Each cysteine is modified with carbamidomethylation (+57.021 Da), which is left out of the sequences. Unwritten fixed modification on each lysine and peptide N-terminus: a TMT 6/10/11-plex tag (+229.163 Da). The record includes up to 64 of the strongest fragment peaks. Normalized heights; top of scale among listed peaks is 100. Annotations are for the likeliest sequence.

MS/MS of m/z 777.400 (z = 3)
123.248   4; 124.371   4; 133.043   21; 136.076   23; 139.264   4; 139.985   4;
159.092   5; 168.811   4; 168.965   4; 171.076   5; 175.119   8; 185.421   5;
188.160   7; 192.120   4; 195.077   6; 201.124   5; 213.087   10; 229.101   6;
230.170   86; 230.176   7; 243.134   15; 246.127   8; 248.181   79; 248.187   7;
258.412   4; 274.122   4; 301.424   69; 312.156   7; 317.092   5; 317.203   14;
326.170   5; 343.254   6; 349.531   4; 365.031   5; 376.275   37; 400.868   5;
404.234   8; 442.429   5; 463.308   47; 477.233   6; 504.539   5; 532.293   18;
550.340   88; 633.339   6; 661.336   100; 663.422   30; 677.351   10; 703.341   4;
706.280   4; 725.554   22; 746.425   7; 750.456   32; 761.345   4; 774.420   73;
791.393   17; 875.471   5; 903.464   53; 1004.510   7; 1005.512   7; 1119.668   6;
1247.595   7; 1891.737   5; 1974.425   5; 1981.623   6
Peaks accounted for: 376.275 -> y1 +K, 463.308 -> y2 +S, 550.340 -> y3 +S, 663.422 -> y4 +L, 750.456 -> y5 +S, 317.203 -> b1 +S, 404.234 -> b2 +S, 532.293 -> b3 +Q, 661.336 -> b4 +E, 774.420 -> b5 +I, 903.464 -> b6 +E, 1004.510 -> b7 +T, 633.339 -> a4, 746.425 -> a5, 875.471 -> a6, 201.124 -> int(SL), 243.134 -> int(EI), 246.127 -> int(CL-CO), 274.122 -> int(CL), 133.043 -> imm(C(cam)), 230.170 -> cleaved tag, 1005.512 -> b7 isotope
Proposed peptide: SSQEIETSSCLESLSSK, 99%
Modified residues: only the fixed ones
Molecular formula: C90[13C]8H166N22[15N]2O38S
Calculated mass: 2329.1725 Da
Explained intensity: 62%
Backbone bonds with an ion: 12 of 16
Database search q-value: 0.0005
Protein: Signal-induced proliferation-associated 1-like protein 1 (Sipa1l1, Q8C0T5)
Taxon: Mus musculus
Measured neutral mass: 2329.178 Da

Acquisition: The sample was sourced from Mus musculus. Sample details: run type: fraction series; material: hippocampus; time: 12 months of age; extract: RIPA-insoluble fraction (8 M urea, 2% SDS); tmt mix: wild type and N40K transgenic; fraction: 33. Proteolysis: trypsin. Note that the data were acquired on Q Exactive HF with HCD fragmentation.